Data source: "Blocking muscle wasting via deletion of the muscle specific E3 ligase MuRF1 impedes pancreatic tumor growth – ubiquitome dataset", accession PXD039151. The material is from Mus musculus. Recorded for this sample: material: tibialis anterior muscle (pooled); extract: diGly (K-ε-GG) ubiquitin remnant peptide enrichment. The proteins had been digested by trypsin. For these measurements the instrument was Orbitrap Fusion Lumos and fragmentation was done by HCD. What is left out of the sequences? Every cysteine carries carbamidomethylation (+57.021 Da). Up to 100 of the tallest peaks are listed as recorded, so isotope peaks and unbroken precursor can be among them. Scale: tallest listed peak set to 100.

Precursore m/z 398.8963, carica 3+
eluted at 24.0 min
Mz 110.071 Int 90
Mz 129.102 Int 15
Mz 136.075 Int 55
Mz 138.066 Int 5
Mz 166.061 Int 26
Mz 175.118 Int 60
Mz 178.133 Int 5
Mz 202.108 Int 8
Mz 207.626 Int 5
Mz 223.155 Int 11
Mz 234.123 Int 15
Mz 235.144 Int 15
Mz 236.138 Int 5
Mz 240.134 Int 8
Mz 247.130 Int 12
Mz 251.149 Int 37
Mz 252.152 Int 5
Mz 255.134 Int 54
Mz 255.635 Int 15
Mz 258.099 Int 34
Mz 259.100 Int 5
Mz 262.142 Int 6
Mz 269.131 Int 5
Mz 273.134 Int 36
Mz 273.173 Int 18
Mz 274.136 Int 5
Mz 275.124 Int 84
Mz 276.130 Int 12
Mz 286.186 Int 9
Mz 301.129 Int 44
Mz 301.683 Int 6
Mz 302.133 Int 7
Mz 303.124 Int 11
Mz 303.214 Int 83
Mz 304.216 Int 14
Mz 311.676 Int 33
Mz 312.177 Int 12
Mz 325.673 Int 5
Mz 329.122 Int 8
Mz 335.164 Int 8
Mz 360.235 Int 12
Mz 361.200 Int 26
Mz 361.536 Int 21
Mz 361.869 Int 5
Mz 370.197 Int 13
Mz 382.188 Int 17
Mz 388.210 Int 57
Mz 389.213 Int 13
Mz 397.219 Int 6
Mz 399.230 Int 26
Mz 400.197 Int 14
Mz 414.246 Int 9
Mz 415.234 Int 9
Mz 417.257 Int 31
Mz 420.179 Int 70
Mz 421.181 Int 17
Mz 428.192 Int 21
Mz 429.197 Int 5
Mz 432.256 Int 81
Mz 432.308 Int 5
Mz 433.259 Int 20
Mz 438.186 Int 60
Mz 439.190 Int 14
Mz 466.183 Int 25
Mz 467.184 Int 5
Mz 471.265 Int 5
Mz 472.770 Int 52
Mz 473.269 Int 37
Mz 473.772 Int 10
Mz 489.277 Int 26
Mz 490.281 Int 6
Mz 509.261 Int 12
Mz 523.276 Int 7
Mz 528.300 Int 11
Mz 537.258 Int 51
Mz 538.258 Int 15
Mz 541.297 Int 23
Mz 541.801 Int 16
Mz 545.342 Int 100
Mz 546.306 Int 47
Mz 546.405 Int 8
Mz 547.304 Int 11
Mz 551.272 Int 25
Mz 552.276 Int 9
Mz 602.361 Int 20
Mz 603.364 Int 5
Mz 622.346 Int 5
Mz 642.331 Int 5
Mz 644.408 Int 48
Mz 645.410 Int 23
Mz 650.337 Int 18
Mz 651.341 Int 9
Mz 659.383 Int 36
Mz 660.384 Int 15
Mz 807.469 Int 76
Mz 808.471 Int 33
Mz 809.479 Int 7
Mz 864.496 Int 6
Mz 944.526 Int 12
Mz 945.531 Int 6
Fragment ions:
175.118,y1 +R
303.214,y2 +K
432.256,y3 +E
545.342,y4 +I
273.173,y4^2
644.408,y5 +V
807.469,y6 +Y
944.526,y7 +H
472.770,y7^2
541.297,y8^2 +H
361.200,y8^3
251.149,b2 +IH
388.210,b3 +H
551.272,b4 +Y
650.337,b5 +V
325.673,b5^2
286.186,y2-NH3
414.246,y3-H2O
415.234,y3-NH3
207.626,y3-H2O^2
370.197,b3-H2O
223.155,a2
523.276,a4
622.346,a5
247.130,int(HH-CO)
273.134,int(HY-CO)
275.124,int(HH)
301.129,int(HY)
400.197,int(HYV)
438.186,int(HHY)
537.258,int(HHYV)
110.071,Imm-H
136.075,Imm-Y
252.152,b2 M+1
274.136,int(HY-CO) M+1
276.130,int(HH) M+1
302.133,int(HY) M+1
304.216,y2 M+1
361.536,y8^3 M+1
361.869,y8^3 M+2
389.213,b3 M+1
433.259,y3 M+1
439.190,int(HHY) M+1
473.269,y7^2 M+1
473.772,y7^2 M+2
538.258,int(HHYV) M+1
541.801,y8^2 M+1
552.276,b4 M+1
645.410,y5 M+1
651.341,b5 M+1
808.471,y6 M+1
809.479,y6 M+2
945.531,y7 M+1
Ranking:
1. IHHYVIEKR, probability 99%
Modified residues: none
Molecular formula: C55H87N17O13
Error: +0.1 ppm
Bond coverage: 8 of 8
Taxon: Mus musculus